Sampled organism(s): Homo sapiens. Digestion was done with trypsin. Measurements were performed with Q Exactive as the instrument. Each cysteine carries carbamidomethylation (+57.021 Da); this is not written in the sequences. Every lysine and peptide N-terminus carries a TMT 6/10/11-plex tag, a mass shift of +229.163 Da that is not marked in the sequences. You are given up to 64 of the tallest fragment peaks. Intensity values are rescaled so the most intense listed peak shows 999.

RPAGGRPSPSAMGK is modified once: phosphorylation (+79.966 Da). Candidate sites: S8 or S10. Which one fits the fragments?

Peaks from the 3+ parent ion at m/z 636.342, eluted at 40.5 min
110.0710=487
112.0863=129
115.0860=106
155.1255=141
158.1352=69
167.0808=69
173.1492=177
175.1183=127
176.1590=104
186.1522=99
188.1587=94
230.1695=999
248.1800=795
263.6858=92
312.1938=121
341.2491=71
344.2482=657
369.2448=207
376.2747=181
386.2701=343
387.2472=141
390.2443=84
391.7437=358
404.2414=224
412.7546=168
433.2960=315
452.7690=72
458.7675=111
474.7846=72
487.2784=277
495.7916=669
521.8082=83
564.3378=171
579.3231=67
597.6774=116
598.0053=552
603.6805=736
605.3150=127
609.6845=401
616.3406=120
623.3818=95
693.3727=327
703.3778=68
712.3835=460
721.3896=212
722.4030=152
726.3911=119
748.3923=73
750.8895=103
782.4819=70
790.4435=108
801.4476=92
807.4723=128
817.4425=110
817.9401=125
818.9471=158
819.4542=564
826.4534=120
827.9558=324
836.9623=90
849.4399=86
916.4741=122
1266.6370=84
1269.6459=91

The answer is S8, corresponding to RPAGGRPS[Phospho]PSAMGK. Placement on S8 fits y5 at 722.4030 and y6 at 819.4542; placement on S10 does not.

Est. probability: 99%
Interpreted peaks:
  230.17 whole tag
  603.68 precursor-H3PO4^3+
  495.79 b8-H3PO4^2+
  819.45 y6
  712.38 y13-H3PO4^2+
  386.27 b1
  433.30 y2
  404.24 b6-NH3^2+
  376.27 y1
  564.34 y3
  412.75 b6^2+
  722.40 y5
  112.09 immonium R-NH3
  807.47 b6-NH3
  801.45 y6-H2O
  452.77 b7-NH3^2+